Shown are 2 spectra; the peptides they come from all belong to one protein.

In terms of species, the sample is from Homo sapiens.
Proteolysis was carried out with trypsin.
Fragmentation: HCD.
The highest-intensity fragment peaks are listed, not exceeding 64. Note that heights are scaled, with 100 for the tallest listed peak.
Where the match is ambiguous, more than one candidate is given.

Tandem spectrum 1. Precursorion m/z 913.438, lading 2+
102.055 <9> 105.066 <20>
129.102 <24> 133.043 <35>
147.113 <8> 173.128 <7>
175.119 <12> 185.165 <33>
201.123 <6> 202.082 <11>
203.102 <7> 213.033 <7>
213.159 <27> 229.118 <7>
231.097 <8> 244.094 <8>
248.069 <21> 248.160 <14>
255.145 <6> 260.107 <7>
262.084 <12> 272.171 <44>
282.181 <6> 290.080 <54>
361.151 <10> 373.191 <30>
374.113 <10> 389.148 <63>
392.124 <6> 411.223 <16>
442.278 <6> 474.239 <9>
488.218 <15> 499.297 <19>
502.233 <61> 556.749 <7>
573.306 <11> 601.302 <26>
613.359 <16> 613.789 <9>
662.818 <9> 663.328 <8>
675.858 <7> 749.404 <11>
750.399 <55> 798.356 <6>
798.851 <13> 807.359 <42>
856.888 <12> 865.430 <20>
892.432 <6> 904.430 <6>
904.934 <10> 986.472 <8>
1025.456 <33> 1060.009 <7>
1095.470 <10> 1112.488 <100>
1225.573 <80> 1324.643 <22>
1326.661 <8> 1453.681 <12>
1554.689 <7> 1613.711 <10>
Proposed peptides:
1. IVC(+57.02)EVLSC(+57.02)DHNGGLPR (prob. 99%)
Fragment ions: 102.055 = imm. E | 133.043 = imm. C(cam) | 173.128 = int LS-28 | 175.119 = y1 | 185.165 = a2 | 201.123 = int LS | 213.159 = b2 | 229.118 = int EV | 248.069 = int SC(+57.02) | 255.145 = y2-17 | 260.107 = int VC(+57.02) | 262.084 = int C(+57.02)E-28 | 272.171 = y2 | 290.080 = int C(+57.02)E | 361.151 = int LSC(+57.02) | 373.191 = b3 | 389.148 = int VC(+57.02)E | 442.278 = y4 | 474.239 = a4 | 488.218 = int VC(+57.02)EV | 499.297 = y5 | 502.233 = b4 | 556.749 = y10^2+ | 573.306 = a5 | 601.302 = b5 | 662.818 = y12^2+ | 750.399 = y7 | 798.356 = y14-18^2+ | 798.851 = y14-17^2+ | 807.359 = y14^2+ | 856.888 = y15^2+ | 865.430 = y8 | 904.430 = p-18^2+ | 904.934 = p-18^2+ isotope | 1025.456 = y9 | 1095.470 = y10-17 | 1112.488 = y10 | 1225.573 = y11 | 1324.643 = y12 | 1453.681 = y13 | 1554.689 = b14 | 1613.711 = y14

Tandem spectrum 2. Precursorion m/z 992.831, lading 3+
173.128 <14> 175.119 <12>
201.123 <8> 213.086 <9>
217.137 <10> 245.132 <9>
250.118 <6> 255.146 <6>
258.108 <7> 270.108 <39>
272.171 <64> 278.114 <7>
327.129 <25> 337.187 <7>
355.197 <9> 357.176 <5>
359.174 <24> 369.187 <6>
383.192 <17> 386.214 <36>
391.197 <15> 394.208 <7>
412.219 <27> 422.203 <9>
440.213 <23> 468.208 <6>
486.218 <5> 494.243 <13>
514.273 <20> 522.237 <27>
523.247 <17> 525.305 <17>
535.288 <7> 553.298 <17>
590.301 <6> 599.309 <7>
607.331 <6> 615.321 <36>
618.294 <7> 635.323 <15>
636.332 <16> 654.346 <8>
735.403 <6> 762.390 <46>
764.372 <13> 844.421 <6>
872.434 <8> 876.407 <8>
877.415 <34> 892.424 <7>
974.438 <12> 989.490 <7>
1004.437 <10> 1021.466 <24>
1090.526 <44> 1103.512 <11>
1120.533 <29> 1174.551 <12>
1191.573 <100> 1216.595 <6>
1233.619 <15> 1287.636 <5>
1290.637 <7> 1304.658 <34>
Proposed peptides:
1. MLNYIEQEVIGPDGLITVNDFTQNPR (prob. 99%)
Fragment ions: 173.128 = int TV-28 | 175.119 = y1 | 201.123 = int TV | 213.086 = int PD | 217.137 = a2 | 245.132 = b2 | 250.118 = int NY-28 | 255.146 = y2-17 | 258.108 = int EQ | 270.108 = int GPD | 272.171 = y2 | 278.114 = int NY | 327.129 = int GPDG | 357.176 = int QEV | 359.174 = b3 | 369.187 = y3-17 | 383.192 = int IGPD | 386.214 = y3 | 391.197 = int LNY | 486.218 = int EQEV | 494.243 = a4 | 514.273 = y4 | 522.237 = b4 | 615.321 = y5 | 618.294 = b5-17 | 635.323 = b5 | 762.390 = y6 | 872.434 = y16^2+ | 877.415 = y7 | 892.424 = b7 | 974.438 = y8-17 | 1004.437 = b8-17 | 1021.466 = b8 | 1090.526 = y9 | 1103.512 = b9-17 | 1120.533 = b9 | 1174.551 = y10-17 | 1191.573 = y10 | 1216.595 = b10-17 | 1233.619 = b10 | 1287.636 = y11-17 | 1290.637 = b11 | 1304.658 = y11

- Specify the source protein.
  Ropporin-1B (ROPN1B, Q9BZX4).

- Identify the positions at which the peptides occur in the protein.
  IVCEVLSCDHNGGLPR (140-155), MLNYIEQEVIGPDGLITVNDFTQNPR (183-208).

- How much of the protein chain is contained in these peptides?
  The protein has 212 residues and they cover 42 of them (20%).